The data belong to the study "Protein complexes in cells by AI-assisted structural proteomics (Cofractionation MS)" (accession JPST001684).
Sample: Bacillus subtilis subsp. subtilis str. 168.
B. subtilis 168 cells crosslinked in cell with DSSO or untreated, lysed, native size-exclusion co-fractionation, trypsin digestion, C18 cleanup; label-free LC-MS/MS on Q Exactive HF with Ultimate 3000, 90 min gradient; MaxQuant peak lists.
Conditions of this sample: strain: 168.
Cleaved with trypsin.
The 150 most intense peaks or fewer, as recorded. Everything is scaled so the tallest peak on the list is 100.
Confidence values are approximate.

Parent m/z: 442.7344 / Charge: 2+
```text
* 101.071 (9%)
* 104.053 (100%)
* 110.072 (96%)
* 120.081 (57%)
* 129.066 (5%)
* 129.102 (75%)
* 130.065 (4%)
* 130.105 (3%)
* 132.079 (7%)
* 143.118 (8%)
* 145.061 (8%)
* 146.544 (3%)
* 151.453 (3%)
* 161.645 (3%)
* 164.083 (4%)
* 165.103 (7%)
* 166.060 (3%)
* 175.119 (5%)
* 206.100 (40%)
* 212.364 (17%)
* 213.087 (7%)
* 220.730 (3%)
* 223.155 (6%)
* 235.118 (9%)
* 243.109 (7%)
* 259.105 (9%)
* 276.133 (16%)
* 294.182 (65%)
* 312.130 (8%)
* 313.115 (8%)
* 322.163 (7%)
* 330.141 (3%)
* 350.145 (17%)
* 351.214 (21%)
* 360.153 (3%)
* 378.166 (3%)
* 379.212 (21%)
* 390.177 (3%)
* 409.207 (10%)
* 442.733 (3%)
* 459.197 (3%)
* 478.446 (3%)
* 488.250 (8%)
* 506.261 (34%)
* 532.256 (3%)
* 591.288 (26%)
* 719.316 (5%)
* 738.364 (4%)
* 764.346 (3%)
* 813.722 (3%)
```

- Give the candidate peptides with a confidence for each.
  AGIHPN[+0.9840]FK
Probability correct: 99%

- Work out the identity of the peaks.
  101.071 → a2
110.072 → imm(H)
120.081 → imm(F)
129.066 → b2
129.102 → y1-H2O
130.105 → y1-H2O isotope
213.087 → int. PN[+0.9840]
235.118 → int. HP
294.182 → y2
322.163 → y5++
350.145 → int. HPN[+0.9840]
351.214 → a4
360.153 → int. PN[+0.9840]F
379.212 → b4
409.207 → y3
442.733 → precursor++
488.250 → y4-H2O
506.261 → y4
591.288 → b6
738.364 → b7

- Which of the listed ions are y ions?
  y2, y3, y4 and y5.

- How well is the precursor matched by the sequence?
  Since the calculated m/z is 442.7349, the error works out to -1.1 ppm.

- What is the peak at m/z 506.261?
  m/z 506.261, ion y4, the last 4 residues (PNFK), charge 1+.